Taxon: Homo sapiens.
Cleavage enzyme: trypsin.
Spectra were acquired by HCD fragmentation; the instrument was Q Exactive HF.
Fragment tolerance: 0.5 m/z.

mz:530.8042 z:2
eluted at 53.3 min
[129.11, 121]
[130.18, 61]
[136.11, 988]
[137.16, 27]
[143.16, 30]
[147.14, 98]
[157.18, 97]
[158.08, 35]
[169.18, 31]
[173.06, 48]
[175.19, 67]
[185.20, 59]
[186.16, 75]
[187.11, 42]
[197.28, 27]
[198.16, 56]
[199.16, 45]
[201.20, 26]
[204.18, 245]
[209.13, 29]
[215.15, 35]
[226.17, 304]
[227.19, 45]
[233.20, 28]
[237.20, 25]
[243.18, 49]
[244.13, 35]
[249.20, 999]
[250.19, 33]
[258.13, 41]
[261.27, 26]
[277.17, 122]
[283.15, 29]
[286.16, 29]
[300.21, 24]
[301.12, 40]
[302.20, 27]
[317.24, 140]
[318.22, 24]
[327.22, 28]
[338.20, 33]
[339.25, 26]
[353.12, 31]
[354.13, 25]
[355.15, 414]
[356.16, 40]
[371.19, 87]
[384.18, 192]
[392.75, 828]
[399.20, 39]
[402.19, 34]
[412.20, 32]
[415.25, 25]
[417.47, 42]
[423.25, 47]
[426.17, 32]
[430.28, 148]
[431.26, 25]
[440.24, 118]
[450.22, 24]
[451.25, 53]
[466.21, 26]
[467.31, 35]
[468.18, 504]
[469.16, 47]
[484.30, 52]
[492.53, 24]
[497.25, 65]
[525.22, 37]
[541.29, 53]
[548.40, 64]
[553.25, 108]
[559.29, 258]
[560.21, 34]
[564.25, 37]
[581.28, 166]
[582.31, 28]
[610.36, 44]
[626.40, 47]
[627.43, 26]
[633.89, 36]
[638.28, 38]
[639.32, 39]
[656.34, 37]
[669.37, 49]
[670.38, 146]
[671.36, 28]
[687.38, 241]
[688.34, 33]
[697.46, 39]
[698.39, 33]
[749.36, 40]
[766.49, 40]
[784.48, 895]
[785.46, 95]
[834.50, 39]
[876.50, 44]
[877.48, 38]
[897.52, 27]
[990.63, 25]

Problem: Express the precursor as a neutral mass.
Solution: 1059.594 Da [(m/z − 1.00728) × 2].

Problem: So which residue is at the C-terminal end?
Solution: Lysine (K).

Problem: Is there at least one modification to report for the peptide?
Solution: Negative.

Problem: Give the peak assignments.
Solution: 249.20: a(2) | 784.48: y(7) | 392.75: y(7) 2+ | 559.29: y(5) | 204.18: y(2) | 687.38: y(6) | 430.28: y(4) | 670.38: y(6)-NH3 | 317.24: y(3) | 277.17: b(2) | 129.11: y(1)-H2O | 440.24: y(8)-H2O 2+ | 147.14: y(1) | 785.46: y(7) M+1 | 186.16: y(2)-H2O | 484.30: b(4)-H2O | 669.37: y(6)-H2O | 766.49: y(7)-H2O | 560.21: y(5) M+1 | 688.34: y(6) M+1 | 671.36: y(6)-NH3 M+1 | 431.26: y(4) M+1 | 300.21: y(3)-NH3

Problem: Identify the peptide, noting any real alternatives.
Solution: {"YLPQELLGK": "almost certain, 99%"}

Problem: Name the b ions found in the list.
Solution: b2.

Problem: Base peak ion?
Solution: m/z 249.20 is assigned as a(2), that is, the first 2 residues (YL), charge 1+, minus CO.

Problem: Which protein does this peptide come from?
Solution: Small ribosomal subunit protein mS29 (DAP3, P51398), residues 323 to 331.